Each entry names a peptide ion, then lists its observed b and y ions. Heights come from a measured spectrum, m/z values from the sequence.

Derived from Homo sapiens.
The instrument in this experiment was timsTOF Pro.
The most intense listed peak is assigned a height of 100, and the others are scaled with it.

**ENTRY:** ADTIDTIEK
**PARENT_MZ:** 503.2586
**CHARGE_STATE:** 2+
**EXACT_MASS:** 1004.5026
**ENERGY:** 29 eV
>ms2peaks
288.119 (100) <b3>
389.239 (77) <y3>
490.287 (84) <y4>
605.314 (70) <y5>
617.278 (51) <b6>
718.398 (86) <y6>
819.446 (61) <y7>
859.404 (54) <b8>
934.473 (99) <y8>
//

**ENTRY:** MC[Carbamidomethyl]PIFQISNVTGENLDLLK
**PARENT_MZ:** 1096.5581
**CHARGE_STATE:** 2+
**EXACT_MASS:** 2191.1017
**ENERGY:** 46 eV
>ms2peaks
502.215 (100) <b4>
649.284 (38) <b5>
715.435 (65) <y6>
777.342 (81) <b6>
890.426 (71) <b7>
1190.570 (66) <b10>
1215.658 (24) <y11>
1690.901 (39) <y15>
//

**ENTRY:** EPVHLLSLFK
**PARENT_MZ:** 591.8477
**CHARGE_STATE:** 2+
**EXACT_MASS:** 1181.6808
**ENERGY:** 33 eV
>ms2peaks
294.181 (100) <y2>
407.265 (28) <y3>
463.230 (21) <b4>
494.297 (32) <y4>
576.314 (25) <b5>
607.381 (59) <y5>
689.398 (57) <b6>
720.465 (66) <y6>
776.430 (33) <b7>
857.524 (48) <y7>
889.514 (31) <b8>
956.593 (35) <y8>
1036.583 (52) <b9>
1053.646 (19) <y9>
//

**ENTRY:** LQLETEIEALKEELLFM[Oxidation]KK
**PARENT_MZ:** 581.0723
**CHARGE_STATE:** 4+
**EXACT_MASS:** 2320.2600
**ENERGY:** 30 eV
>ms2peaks
569.312 (50) <y4>
647.876 (85) <y10(2+)>
682.396 (100) <y5>
683.394 (93) <y11(2+)>
714.367 (78) <b6>
795.480 (84) <y6>
868.979 (100) <y14(2+)>
919.503 (98) <y15(2+)>
1053.565 (57) <y8>
//

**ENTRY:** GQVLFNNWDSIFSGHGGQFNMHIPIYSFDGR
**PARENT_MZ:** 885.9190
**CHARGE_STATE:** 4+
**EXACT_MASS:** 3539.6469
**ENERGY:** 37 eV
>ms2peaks
285.156 (39) <b3>
398.240 (26) <b4>
494.236 (23) <y4>
534.280 (12) <y9(2+)>
545.308 (20) <b5>
744.331 (37) <y6>
880.413 (4) <b16(2+)>
954.468 (100) <y8>
1060.492 (23) <y19(2+)>
1067.552 (26) <y9>
1134.026 (13) <y20(2+)>
1237.558 (28) <b22(2+)>
1291.598 (42) <y23(2+)>
//

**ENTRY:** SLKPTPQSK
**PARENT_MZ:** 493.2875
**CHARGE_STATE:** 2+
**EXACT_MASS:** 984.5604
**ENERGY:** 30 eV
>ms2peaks
234.145 (33) <y2>
362.203 (74) <y3>
426.271 (100) <b4>
459.256 (33) <y4>
560.304 (87) <y5>
657.357 (93) <y6>
752.430 (31) <b7>
785.452 (47) <y7>
898.536 (47) <y8>
//

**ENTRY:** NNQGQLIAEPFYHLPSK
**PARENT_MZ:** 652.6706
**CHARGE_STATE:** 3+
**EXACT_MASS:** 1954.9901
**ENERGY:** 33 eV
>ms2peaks
229.093 (43) <b2>
331.198 (24) <y3>
357.152 (51) <b3>
414.173 (35) <b4>
444.282 (31) <y4>
494.766 (47) <y8(2+)>
542.232 (60) <b5>
559.287 (78) <y9(2+)>
581.341 (37) <y5>
594.806 (100) <y10(2+)>
651.348 (34) <y11(2+)>
655.316 (31) <b6>
707.890 (46) <y12(2+)>
744.404 (28) <y6>
839.437 (45) <b8>
864.459 (33) <y15(2+)>
891.472 (18) <y7>
905.450 (29) <b16(2+)>
988.525 (12) <y8>
1117.568 (30) <y9>
1188.605 (37) <y10>
1301.689 (19) <y11>
//

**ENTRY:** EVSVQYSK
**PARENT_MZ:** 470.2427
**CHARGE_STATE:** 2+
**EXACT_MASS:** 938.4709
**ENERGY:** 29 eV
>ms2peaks
234.145 (53) <y2>
316.150 (52) <b3>
397.208 (57) <y3>
525.267 (30) <y4>
624.335 (57) <y5>
711.367 (57) <y6>
810.436 (100) <y7>
//

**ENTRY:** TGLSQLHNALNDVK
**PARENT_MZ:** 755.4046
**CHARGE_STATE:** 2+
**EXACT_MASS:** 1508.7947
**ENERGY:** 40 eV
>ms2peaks
246.181 (100) <y2>
361.208 (49) <y3>
487.251 (26) <b5>
600.335 (32) <b6>
659.372 (93) <y6>
737.394 (59) <b7>
773.415 (71) <y7>
851.437 (27) <b8>
910.474 (48) <y8>
922.474 (41) <b9>
1035.558 (37) <b10>
1238.649 (34) <y11>
1264.628 (28) <b12>
//

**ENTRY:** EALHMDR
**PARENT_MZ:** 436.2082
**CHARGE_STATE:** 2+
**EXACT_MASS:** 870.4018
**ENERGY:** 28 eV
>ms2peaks
421.186 (100) <y3>
558.245 (66) <y4>
582.270 (76) <b5>
671.329 (46) <y5>
742.366 (47) <y6>
//

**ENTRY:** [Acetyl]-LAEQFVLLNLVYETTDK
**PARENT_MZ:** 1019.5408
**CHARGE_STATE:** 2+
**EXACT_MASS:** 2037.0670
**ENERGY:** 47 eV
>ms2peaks
356.182 (85) <b3>
464.235 (70) <y4>
484.240 (100) <b4>
593.278 (73) <y5>
631.309 (49) <b5>
730.377 (69) <b6>
756.341 (80) <y6>
843.461 (60) <b7>
968.494 (43) <y8>
1082.536 (69) <y9>
1195.620 (75) <y10>
1308.705 (53) <y11>
1407.773 (59) <y12>
//

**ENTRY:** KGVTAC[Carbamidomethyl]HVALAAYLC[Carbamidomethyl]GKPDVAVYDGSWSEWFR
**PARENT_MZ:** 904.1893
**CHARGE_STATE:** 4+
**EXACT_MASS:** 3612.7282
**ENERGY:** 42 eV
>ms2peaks
285.192 (62) <b3>
377.687 (58) <b7(2+)>
386.240 (77) <b4>
427.221 (89) <b8(2+)>
455.714 (99) <y6(2+)>
462.740 (77) <b9(2+)>
508.267 (41) <y3>
519.282 (83) <b10(2+)>
554.800 (83) <b11(2+)>
590.319 (97) <b12(2+)>
617.308 (66) <b6>
637.309 (35) <y4>
666.786 (78) <y10(2+)>
671.850 (100) <b13(2+)>
724.341 (90) <y5>
728.392 (78) <b14(2+)>
754.366 (42) <b7>
808.408 (99) <b15(2+)>
836.919 (61) <b16(2+)>
853.435 (48) <b8>
900.966 (93) <b17(2+)>
907.413 (50) <y15(2+)>
910.421 (83) <y6>
924.472 (30) <b9>
997.453 (60) <y7>
1037.556 (28) <b10>
1054.474 (54) <y8>
1056.540 (50) <b20(2+)>
1079.986 (53) <y18(2+)>
1092.059 (81) <b21(2+)>
1108.593 (45) <b11>
1136.528 (90) <y19(2+)>
1141.593 (15) <b22(2+)>
1169.501 (54) <y9>
1218.060 (72) <y20(2+)>
1253.578 (71) <y21(2+)>
1280.638 (61) <b24(2+)>
1289.097 (77) <y22(2+)>
1332.564 (23) <y10>
1345.639 (35) <y23(2+)>
1352.665 (63) <b26(2+)>
1431.633 (40) <y11>
//